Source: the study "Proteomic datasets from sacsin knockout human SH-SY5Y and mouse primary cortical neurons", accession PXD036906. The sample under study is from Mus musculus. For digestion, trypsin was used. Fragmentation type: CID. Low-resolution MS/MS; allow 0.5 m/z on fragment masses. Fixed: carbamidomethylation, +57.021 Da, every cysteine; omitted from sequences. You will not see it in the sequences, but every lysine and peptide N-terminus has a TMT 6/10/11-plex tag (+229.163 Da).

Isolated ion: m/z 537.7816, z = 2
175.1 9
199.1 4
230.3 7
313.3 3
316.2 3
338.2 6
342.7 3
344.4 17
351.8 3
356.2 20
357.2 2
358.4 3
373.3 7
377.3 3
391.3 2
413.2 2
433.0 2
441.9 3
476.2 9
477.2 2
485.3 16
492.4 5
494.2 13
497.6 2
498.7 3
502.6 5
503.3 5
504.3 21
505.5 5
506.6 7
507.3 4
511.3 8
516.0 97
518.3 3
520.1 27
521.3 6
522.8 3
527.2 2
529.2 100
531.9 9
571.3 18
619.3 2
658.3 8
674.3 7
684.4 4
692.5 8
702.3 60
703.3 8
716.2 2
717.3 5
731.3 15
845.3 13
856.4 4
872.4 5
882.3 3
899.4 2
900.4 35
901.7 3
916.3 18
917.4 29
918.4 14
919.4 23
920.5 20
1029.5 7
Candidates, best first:
1) NCPTPTR: 75%
Annotation:
- y1, 175.1
- a1, 316.2
- y3-NH3, 356.2
- y3-NH3 13C, 357.2
- y3, 373.3
- a2, 476.2
- b2, 504.3
- parent-H2O++, 529.2
- y5, 571.3
- a4, 674.3
- b4-H2O, 684.4
- b4, 702.3
- b4 13C, 703.3
- y6, 731.3
- a6, 872.4
- b6-H2O, 882.3
- b6, 900.4